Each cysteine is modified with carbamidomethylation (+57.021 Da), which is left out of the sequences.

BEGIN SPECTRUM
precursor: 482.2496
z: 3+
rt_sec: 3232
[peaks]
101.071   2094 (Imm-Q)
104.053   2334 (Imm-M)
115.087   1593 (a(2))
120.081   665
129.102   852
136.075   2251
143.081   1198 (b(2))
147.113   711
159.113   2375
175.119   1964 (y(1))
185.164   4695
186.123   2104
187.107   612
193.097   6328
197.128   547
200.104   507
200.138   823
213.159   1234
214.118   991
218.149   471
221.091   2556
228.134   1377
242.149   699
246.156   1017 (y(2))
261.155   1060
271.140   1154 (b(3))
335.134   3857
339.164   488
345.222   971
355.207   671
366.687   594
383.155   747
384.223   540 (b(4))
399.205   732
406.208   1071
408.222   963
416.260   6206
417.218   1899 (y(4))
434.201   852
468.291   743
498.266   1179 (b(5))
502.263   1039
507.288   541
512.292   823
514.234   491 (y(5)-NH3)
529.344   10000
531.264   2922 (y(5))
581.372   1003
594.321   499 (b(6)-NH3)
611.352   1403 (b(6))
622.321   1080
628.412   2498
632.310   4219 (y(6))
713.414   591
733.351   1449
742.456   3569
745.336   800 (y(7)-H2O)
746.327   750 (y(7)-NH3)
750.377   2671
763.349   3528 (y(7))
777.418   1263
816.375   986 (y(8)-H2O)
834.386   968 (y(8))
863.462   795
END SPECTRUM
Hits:
#1 AAQLNIAMTNGNAR	99%
Modified residues: none | Calculated mass: 1443.7252 Da | Error: +1.2 ppm | Explained intensity: 29% | Species: Marchantia polymorpha | Observed mass: 1443.727 Da

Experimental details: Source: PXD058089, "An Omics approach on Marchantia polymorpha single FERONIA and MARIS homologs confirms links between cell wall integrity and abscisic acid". Biological source: Marchantia polymorpha. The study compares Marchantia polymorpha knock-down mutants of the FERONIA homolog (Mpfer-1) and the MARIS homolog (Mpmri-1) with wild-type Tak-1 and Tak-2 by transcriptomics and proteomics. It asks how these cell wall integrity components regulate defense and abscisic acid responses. Digestion of the proteins employed trypsin. Fragmentation by HCD; spectra measured on Q Exactive Plus.